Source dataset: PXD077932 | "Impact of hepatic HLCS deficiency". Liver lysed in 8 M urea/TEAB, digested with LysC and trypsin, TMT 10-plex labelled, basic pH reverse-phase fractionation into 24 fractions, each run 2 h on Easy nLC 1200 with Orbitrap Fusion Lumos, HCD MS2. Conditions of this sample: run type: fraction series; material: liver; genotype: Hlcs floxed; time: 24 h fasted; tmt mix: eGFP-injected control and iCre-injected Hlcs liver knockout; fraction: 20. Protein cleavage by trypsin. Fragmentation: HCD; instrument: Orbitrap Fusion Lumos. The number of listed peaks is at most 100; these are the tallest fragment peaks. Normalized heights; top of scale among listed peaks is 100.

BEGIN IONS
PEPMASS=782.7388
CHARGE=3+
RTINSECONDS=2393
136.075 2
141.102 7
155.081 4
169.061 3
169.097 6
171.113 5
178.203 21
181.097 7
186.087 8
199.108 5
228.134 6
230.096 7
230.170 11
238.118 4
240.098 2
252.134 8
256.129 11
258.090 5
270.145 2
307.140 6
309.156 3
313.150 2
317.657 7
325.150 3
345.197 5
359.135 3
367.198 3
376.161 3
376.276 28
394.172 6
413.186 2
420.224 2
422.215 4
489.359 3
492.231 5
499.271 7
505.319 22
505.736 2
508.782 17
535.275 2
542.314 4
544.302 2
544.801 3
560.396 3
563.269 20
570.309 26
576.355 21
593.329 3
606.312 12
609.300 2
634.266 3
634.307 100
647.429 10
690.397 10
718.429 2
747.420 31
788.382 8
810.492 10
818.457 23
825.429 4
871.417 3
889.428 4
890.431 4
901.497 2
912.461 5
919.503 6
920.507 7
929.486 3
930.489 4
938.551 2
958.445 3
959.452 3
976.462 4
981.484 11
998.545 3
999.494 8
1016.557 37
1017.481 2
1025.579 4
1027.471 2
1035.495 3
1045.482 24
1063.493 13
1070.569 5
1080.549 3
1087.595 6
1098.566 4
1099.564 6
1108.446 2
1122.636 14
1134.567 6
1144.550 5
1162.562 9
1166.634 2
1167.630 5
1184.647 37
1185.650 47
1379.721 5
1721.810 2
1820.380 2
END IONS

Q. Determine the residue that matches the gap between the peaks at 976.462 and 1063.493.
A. The gap amounts to 87.031; the matching residue is serine (S) at residue mass 87.032.

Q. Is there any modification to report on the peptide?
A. Yep: a TMT 6/10/11-plex tag on the N-terminus, oxidation on M2 and a TMT 6/10/11-plex tag on K20.

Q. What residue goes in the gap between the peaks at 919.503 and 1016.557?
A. The step is 97.054; proline (P) has residue mass 97.053 and matches it.

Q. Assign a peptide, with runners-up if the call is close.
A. (+229.16)-DM(+15.99)AAPGTSSVPAPTAGNAEK(+229.16)
Conf.: 0.99
Other possibilities: none

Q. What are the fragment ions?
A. y1 = 376.28, y2 = 505.32, y3 = 576.36, y4 = 690.40, y5 = 747.42, y6 = 818.46, y7 = 919.50, y8 = 1016.56, y8(2+) = 508.78, y9 = 1087.60, y9(2+) = 544.30, y10 = 1184.65, b1 = 345.20, b2 = 492.23, b3 = 563.27, b4 = 634.31, b6 = 788.38, b7 = 889.43, b8 = 976.46, b9 = 1063.49, b10 = 1162.56, y7-H2O = 901.50, y8-H2O = 998.55, y9-NH3 = 1070.57, y10-H2O = 1166.63, y10-NH3 = 1167.63, b3-CH4SO = 499.27, b4-CH4SO = 570.31, b7-CH4SO = 825.43, b7-H2O = 871.42, b8-CH4SO = 912.46, b8-H2O = 958.45, b9-CH4SO = 999.49, b9-H2O = 1045.48, b10-CH4SO = 1098.57, b10-H2O = 1144.55, a3 = 535.28, a4 = 606.31, a9 = 1035.50, a10 = 1134.57, AP-CO internal = 141.10, PG internal = 155.08, AP internal = 169.10, PT-CO internal = 171.11, PT-H2O internal = 181.10, NA internal = 186.09, PT internal = 199.11, PGT-H2O internal = 238.12, APT-H2O internal = 252.13, PGT internal = 256.13, APT internal = 270.15, PAPT internal = 367.20, intact tag = 230.17, y9(2+)+i = 544.80, b7+i = 890.43, y7+i = 920.51, b8-H2O+i = 959.45, y10+i = 1185.65

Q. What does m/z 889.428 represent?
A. Identity of m/z 889.428: b7 - the first 7 residues (DMAAPGT), charge 1+.

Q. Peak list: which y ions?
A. y1, y2, y3, y4, y5, y6, y7, y8, y9 and y10.

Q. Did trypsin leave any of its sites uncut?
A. No, none.